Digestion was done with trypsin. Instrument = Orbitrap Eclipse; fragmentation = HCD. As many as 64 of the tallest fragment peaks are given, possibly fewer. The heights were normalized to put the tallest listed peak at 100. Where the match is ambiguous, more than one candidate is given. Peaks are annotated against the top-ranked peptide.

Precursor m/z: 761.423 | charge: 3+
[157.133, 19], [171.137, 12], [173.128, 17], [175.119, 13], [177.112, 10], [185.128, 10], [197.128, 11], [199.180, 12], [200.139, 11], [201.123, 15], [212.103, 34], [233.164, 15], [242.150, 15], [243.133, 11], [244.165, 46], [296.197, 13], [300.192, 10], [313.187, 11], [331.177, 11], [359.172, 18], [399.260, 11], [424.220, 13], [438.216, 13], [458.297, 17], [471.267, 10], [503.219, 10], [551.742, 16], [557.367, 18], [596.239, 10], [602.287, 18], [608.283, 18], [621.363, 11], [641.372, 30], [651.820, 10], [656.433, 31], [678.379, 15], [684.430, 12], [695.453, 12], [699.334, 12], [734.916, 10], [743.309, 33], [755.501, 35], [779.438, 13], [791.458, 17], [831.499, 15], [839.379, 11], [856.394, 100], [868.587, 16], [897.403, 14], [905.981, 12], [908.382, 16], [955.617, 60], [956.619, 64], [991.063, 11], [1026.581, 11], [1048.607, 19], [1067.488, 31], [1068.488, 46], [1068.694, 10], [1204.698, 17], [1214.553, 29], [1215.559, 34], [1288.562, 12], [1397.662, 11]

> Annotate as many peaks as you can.
y2 +PK (244.17), y4 +TL (458.30), y5 +V (557.37), y6 +V (656.43), y7 +V (755.50), y8 +L (868.59), y9 +S (955.62), y10 +I (1068.69), b5 (596.24), b6 +F (743.31), b7 +I (856.39), b9 +PN (1067.49), b10 +F (1214.55), internal SLV (300.19), internal PNF (359.17), internal SLVV (399.26), y9 M+1 (956.62), b10 M+1 (1215.56)

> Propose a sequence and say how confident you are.
NNTEHFIPNFISLVVVTLPK - secure, 99%

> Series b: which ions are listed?
b5, b6, b7, b9 and b10.

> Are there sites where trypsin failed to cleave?
Zero.

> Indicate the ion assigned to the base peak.
m/z: 856.394 | Ion: b7 | Description: the first 7 residues (NNTEHFI), charge 1+

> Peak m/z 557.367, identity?
The signal at m/z 557.367 is annotated y5: the last 5 residues (VTLPK), charge 1+.